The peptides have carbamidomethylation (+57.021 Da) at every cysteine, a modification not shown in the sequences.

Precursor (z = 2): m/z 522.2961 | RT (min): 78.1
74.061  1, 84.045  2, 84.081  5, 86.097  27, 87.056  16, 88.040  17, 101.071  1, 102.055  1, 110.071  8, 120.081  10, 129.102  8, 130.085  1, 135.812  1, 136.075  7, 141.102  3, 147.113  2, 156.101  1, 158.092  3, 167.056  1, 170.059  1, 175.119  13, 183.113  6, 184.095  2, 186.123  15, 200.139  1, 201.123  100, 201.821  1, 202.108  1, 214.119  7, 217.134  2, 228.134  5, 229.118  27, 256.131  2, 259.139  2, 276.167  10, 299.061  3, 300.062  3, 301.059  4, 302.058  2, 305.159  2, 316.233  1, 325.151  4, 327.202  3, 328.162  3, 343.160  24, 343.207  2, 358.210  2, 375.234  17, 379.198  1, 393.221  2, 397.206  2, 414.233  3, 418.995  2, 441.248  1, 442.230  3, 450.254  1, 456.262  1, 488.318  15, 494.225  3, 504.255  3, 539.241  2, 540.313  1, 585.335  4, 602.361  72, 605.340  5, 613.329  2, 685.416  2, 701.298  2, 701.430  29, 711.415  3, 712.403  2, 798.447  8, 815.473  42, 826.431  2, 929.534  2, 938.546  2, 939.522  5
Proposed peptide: DLNVNIVTR
Certainty: secure
Alternatives: nothing close
Modifications: none
Formula: C44H78N14O15
Monoisotopic mass: 1042.5771 Da
Precursor error: +0.5 ppm
Backbone bonds with an ion: 7 of 8
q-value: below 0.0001
Protein match: PhoH-like protein (BATR1942_10980, A0ABN3ZC73)
Position in protein: 35-43
Observed mass: 1042.578 Da
Order not fixed by the main ion series: D1-L2
Assignments: 74.061 -> imm T, 86.097 -> imm L/I, 87.056 -> imm N, 88.040 -> a1+, 158.092 -> y1-NH3+, 175.119 -> y1+, 186.123 -> internal NV-CO, 200.139 -> internal LN-CO, 201.123 -> a2+, 214.119 -> internal NV, 228.134 -> internal LN, 229.118 -> b2+, 259.139 -> y2-NH3+, 276.167 -> y2+, 325.151 -> b3-H2O+, 327.202 -> internal LNV, 328.162 -> internal NVN, 343.160 -> b3+, 358.210 -> y3-NH3+, 375.234 -> y3+, 414.233 -> a4+, 441.248 -> internal LNVN, 442.230 -> b4+, 488.318 -> y4+, 539.241 -> b5-NH3+, 585.335 -> y5-NH3+, 602.361 -> y5+, 701.430 -> y6+, 798.447 -> y7-NH3+, 815.473 -> y7+

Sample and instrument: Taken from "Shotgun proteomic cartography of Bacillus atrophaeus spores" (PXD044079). The sample originates from Bacillus atrophaeus ATCC 9372. Experimental condition: strain: ATCC 9372; material: spores; extract: SDS-PAGE single band, trypsin digest. enzyme=trypsin. Spectra were acquired on Q Exactive HF.